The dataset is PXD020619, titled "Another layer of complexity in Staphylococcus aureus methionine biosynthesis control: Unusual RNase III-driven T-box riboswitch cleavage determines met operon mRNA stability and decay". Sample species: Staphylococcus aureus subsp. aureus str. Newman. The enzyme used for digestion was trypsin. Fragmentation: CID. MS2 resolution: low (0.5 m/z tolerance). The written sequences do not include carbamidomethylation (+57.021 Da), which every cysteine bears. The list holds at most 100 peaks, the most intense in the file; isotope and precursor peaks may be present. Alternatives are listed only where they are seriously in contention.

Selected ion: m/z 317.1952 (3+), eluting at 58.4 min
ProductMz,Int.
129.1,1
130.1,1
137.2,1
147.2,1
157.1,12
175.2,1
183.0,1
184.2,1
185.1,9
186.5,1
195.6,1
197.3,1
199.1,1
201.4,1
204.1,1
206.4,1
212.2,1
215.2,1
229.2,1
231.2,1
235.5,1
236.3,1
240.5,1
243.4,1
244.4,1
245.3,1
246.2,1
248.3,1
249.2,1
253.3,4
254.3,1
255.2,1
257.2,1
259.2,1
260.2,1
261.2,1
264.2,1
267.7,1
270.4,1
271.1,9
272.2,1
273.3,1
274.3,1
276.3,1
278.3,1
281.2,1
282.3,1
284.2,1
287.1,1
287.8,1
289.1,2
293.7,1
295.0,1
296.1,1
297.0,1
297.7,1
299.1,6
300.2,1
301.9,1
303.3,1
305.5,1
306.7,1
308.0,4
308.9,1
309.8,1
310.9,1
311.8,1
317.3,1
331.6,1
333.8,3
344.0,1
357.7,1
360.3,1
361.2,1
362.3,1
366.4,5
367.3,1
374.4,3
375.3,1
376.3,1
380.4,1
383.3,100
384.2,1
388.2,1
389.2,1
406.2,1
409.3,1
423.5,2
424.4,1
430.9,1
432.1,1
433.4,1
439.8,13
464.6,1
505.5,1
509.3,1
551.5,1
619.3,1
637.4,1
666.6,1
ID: ALVDKYLK - confident
Elemental formula: C45H76N10O12
Calculated monoisotopic mass: 948.5644 Da
Mass error: -0.7 ppm
Backbone bonds with an ion: 3 of 7
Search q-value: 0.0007
Precursor neutral mass: 948.564 Da
Order not shown by the fragments: D4-K8
Marked peaks:
157.1 a2
185.1 b2
333.8 y5^2+
374.4 y6-H2O^2+
383.3 y6^2+
439.8 y7^2+